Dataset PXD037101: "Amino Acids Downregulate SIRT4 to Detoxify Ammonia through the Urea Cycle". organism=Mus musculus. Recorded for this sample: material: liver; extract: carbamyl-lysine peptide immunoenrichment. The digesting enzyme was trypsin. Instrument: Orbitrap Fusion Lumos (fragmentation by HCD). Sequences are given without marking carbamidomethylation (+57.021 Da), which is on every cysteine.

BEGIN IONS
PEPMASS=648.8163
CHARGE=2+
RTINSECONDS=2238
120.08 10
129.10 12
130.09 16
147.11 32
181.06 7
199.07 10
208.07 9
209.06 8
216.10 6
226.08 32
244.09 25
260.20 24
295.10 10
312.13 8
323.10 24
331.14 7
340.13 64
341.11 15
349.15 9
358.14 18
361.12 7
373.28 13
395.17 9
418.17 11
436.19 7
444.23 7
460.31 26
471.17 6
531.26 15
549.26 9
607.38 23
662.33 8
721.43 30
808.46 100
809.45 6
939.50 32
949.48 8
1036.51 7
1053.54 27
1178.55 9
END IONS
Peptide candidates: {"ENNMSNFSLIK": "confident"}
Formula: C55H89N15O19S
Calculated mass: 1295.6180 Da
Error: +0.0 ppm
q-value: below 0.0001
Order taken from the database: E1-N2
Fragment annotation:
ion	m/z
imm. F	120.08
y1-H2O	129.10
y1-NH3	130.09
y1	147.11
a2	216.10
b2-H2O	226.08
b2	244.09
y2	260.20
internal-SNF-H2O	331.14
b3-H2O	340.13
b3-NH3	341.11
internal-SNF	349.15
b3	358.14
y3	373.28
internal-SNFS	436.19
y4	460.31
b4-H2O	471.17
y5	607.38
y6	721.43
y7	808.46
y8	939.50
y9-NH3	1036.51
y9	1053.54